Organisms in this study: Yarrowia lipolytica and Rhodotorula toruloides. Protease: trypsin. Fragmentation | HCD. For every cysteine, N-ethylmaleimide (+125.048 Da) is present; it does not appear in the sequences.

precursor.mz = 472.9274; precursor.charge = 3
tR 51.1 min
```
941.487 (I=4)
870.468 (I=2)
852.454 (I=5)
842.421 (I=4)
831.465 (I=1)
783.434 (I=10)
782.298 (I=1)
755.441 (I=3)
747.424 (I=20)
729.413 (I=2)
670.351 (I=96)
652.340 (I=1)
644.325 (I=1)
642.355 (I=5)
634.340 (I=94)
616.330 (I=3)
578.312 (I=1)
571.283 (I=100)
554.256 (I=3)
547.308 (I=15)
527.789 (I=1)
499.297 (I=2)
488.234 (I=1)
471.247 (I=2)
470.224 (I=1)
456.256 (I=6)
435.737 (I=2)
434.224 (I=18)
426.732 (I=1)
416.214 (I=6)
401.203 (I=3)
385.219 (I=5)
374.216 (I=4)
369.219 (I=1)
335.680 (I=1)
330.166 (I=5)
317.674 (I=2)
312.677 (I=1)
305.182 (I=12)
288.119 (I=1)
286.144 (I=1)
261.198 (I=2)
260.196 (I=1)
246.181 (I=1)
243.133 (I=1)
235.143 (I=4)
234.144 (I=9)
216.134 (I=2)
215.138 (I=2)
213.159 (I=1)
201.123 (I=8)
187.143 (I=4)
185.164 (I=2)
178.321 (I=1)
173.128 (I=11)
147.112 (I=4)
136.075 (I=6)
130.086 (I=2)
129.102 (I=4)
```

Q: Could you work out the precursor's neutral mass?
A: Result 1415.760 Da; calc: (m/z − 1.00728) × 3.

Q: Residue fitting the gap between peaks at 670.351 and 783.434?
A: The residue matching the gap of 113.083 is leucine or isoleucine (L/I), residue mass 113.084.

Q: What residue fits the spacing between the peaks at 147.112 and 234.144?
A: The residue mass of serine (S) is 87.032, which matches the gap of 87.032.

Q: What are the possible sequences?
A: RLDADVISIEASK, high, 99%

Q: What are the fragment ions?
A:
m/z 571.283: b5+
m/z 670.351: b6+
m/z 634.340: y6+
m/z 747.424: y7+
m/z 434.224: y4+
m/z 547.308: y5+
m/z 305.182: y3+
m/z 173.128: internal IS-CO
m/z 783.434: b7+
m/z 234.144: y2+
m/z 201.123: internal IS
m/z 416.214: y4-H2O+
m/z 456.256: b4+
m/z 385.219: b3+
m/z 642.355: a6+
m/z 330.166: internal SIE
m/z 852.454: b8-H2O+
m/z 147.112: y1+
m/z 129.102: y1-H2O+
m/z 374.216: y7++
m/z 401.203: internal SIEA
m/z 616.330: y6-H2O+
m/z 755.441: a7+
m/z 554.256: b5-NH3+
m/z 870.468: b8+
m/z 216.134: y2-H2O+
m/z 185.164: internal VI-CO
m/z 215.138: internal IE-CO
m/z 729.413: y7-H2O+
m/z 130.086: y1-NH3+
m/z 435.737: b8++
m/z 317.674: y6++
m/z 426.732: b8-H2O++
m/z 243.133: internal IE
m/z 652.340: b6-H2O+
m/z 286.144: b5++
m/z 335.680: b6++
m/z 213.159: internal VI
m/z 288.119: internal EAS

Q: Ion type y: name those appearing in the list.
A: y1, y2, y3, y4, y5, y6 and y7.

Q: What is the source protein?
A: 5-methyltetrahydropteroyltriglutamate--homocysteine S-methyltransferase (Rt10032_c10g4171, A0A511KL18, Rhodotorula toruloides), residues 672 to 684 (other genes whose proteins hold it: 3).